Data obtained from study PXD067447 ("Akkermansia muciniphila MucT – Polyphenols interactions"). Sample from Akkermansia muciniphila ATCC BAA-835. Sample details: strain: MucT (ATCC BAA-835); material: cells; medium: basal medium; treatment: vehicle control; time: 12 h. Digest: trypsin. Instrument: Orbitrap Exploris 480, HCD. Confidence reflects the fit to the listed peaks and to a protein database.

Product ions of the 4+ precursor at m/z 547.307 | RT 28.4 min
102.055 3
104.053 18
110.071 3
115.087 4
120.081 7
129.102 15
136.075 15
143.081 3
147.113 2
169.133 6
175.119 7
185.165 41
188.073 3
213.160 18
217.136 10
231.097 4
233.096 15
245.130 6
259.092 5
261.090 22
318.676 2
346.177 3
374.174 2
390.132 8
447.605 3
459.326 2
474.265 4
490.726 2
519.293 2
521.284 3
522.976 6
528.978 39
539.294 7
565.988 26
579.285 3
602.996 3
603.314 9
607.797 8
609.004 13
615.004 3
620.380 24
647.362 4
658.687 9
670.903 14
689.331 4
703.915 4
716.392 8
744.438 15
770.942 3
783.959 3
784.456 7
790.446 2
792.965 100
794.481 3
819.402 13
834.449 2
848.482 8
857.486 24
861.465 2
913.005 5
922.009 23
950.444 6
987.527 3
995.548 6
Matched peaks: 175.119 = y1 +R | 620.380 = y10^2+ | 670.903 = y11^2+ +T | 447.605 = y11^3+ | 744.438 = y12^2+ +F | 792.965 = y13^2+ +P | 528.978 = y13^3+ | 857.486 = y14^2+ +E | 922.009 = y15^2+ +E | 615.004 = y15^3+ | 987.527 = y16^2+ +M | 658.687 = y16^3+ | 213.160 = b2 +VL | 783.959 = y13-H2O^2+ | 784.456 = y13-NH3^2+ | 848.482 = y14-H2O^2+ | 913.005 = y15-H2O^2+ | 185.165 = a2 | 217.136 = internal-LM-CO | 231.097 = internal-EE-CO | 233.096 = internal-ME-CO | 245.130 = internal-LM | 259.092 = internal-EE | 261.090 = internal-ME | 346.177 = internal-PFT | 374.174 = internal-LME | 390.132 = internal-MEE | 102.055 = imm(E) | 104.053 = imm(M) | 120.081 = imm(F)
Top candidate: VLMEEPFTPKELKEAIRR
Assignment confidence: 90%
Other contenders: n/a
Elemental formula: C98H164N26O28S
Calculated mass: 2185.1929 Da
Explained intensity: 69%
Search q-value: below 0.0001
From protein: Elongation factor G (fusA, B2UMU2)